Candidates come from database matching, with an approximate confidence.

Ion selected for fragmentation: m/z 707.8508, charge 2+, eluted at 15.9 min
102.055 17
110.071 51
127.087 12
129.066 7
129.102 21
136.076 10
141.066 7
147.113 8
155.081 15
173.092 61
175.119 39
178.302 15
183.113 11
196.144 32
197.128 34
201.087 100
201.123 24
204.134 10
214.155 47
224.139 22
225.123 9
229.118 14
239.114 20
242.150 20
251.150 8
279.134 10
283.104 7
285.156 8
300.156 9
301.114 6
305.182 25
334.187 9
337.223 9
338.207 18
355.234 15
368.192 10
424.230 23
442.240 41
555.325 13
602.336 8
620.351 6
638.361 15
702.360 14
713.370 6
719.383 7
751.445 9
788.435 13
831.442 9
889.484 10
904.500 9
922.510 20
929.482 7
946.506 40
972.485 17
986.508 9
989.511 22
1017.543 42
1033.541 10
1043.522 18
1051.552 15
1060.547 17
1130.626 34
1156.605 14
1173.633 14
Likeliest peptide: AEVEGNIM[+15.9949]IHTGK [0.99]
Chemical formula: C59H99N17O21S
Error: -3.7 ppm
Explained intensity: 41%
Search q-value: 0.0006
Observed mass: 1413.687 Da
Residues whose order the peaks leave open: A1-E2, N6-I7
Assigned peaks:
147.11: y1
204.13: y2
305.18: y3
442.24: y4
555.33: y5
702.36: y6
929.48: y8
986.51: y9
201.09: b2
300.16: b3
129.10: y1-18
424.23: y4-18
638.36: y6-64
751.45: y7-64
922.51: y9-64
1051.55: y10-64
173.09: a2
283.10: int(EGN-18)
285.16: int(GNI)
301.11: int(EGN)
102.06: immonium E
110.07: immonium H

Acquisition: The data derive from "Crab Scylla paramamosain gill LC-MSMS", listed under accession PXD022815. Sample origin: Scylla paramamosain. For digestion, trypsin was used. Peptides were fragmented with HCD and the spectra were recorded on Orbitrap Fusion Lumos.